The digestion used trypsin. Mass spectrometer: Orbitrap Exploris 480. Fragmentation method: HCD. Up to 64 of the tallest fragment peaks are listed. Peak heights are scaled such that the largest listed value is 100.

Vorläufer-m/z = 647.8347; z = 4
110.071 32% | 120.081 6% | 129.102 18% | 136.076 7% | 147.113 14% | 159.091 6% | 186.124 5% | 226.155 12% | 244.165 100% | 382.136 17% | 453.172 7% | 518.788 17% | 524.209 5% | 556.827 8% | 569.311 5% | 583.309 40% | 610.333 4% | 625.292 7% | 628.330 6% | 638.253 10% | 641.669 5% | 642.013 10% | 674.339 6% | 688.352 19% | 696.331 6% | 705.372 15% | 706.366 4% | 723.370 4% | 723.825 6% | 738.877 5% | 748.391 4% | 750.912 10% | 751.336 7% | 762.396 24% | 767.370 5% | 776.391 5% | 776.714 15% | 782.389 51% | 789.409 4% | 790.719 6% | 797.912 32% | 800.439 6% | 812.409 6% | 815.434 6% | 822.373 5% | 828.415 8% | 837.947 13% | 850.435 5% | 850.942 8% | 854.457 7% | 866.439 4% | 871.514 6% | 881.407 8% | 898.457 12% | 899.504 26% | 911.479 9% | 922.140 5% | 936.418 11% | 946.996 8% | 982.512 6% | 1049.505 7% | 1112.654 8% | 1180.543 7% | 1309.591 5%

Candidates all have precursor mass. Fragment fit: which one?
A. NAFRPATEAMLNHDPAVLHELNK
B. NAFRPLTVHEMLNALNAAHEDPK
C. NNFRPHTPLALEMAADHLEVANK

The answer is B.

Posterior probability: 0.99
Assigned peaks: y2 (244.165) | b21³⁺ (782.389) | b10²⁺ (583.309) | b14²⁺ (797.912) | Imm-H (110.071) | b8 (899.504) | b13²⁺ (762.396) | y1-H2O (129.102) | int HED (382.136) | b9²⁺ (518.788) | b12²⁺ (705.372) | y1 (147.113) | y2-H2O (226.155) | b16²⁺ (911.479) | y8 (881.407) | b17²⁺ (946.996) | b15²⁺ (854.457) | int AHED (453.172) | y5 (625.292) | Imm-F (120.081) | a8 (871.514) | y6 (696.331) | b7 (800.439) | b18²⁺ (982.512) | y7 (767.370) | b14-NH3²⁺ (789.409)